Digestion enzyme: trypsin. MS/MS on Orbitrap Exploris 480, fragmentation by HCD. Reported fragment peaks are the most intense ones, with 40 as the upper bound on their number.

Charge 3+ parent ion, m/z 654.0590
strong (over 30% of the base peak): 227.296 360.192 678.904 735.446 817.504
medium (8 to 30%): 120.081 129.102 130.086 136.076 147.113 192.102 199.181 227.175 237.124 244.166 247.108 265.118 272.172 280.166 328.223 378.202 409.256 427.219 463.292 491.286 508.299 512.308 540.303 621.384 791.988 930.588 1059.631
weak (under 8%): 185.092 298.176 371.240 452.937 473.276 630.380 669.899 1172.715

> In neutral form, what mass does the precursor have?
First m/z − 1.00728, then × 3: 1959.155 Da.

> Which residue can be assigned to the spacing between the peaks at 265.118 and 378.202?
Here the gap is 113.084, a match for leucine or isoleucine (L/I) with its residue mass of 113.084.

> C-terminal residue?
That is arginine (R).

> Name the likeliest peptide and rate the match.
  YTLILPSLELPVLHVPR 0.99

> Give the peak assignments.
m/z 136.076: imm Y
m/z 185.092: internal-PS
m/z 199.181: internal-LI-CO
m/z 227.175: internal-LI
m/z 237.124: a2
m/z 247.108: b2-H2O
m/z 265.118: b2
m/z 272.172: y2
m/z 280.166: internal-LPS-H2O
m/z 298.176: internal-LPS
m/z 328.223: internal-TLI
m/z 360.192: b3-H2O
m/z 371.240: y3
m/z 378.202: b3
m/z 409.256: y7²⁺
m/z 427.219: internal-PSLE
m/z 463.292: a4
m/z 473.276: b4-H2O
m/z 491.286: b4
m/z 508.299: y4
m/z 540.303: internal-PSLEL
m/z 621.384: y5
m/z 630.380: y11²⁺
m/z 669.899: y12-H2O²⁺
m/z 678.904: y12²⁺
m/z 735.446: y13²⁺
m/z 791.988: y14²⁺
m/z 817.504: y7
m/z 930.588: y8
m/z 1059.631: y9
m/z 1172.715: y10

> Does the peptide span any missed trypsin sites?
There are none.